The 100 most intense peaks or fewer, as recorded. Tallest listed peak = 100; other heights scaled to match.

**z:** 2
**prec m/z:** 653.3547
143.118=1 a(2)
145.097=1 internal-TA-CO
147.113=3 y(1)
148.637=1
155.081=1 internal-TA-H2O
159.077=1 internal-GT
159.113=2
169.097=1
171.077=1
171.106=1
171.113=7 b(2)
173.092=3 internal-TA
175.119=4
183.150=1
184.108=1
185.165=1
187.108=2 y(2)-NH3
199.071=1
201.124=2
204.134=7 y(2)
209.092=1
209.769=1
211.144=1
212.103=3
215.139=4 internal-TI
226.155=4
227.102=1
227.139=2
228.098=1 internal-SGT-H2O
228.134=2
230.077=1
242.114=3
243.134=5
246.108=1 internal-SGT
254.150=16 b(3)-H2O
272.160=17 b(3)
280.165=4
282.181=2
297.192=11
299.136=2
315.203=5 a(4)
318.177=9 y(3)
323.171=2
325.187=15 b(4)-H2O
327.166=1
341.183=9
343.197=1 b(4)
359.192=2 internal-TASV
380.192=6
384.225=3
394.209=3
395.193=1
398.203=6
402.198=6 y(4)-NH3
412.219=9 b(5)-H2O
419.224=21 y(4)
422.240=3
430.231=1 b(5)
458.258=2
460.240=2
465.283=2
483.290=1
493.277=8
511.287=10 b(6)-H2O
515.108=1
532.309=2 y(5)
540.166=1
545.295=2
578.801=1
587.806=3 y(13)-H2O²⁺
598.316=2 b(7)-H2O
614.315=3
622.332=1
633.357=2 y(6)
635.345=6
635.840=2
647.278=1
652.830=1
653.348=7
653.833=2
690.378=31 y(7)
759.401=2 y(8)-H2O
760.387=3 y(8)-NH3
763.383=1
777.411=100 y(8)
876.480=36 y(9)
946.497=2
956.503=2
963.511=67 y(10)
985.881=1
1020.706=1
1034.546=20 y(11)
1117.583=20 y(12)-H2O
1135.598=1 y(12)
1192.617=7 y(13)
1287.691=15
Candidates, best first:
1. LGTASVSGTITNGK | 99%
Calculated monoisotopic mass: 1304.6936 Da; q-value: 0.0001; Protein match: p21-activated protein kinase-interacting protein 1 (Pak1ip1, Q9DCE5); Residues: 192-205; Organism: Mus musculus

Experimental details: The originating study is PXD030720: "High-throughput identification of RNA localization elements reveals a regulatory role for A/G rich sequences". Source species: Mus musculus. Sample details: material: RNA pull-down eluate from differentiated neuronal cell lysate; extract: desthiobiotinylated RNA affinity purification. Cleavage enzyme: trypsin. The mass spectrometer was Q Exactive HF. Fragment m/z values are singly charged equivalents where a charge could be assigned, and as recorded otherwise.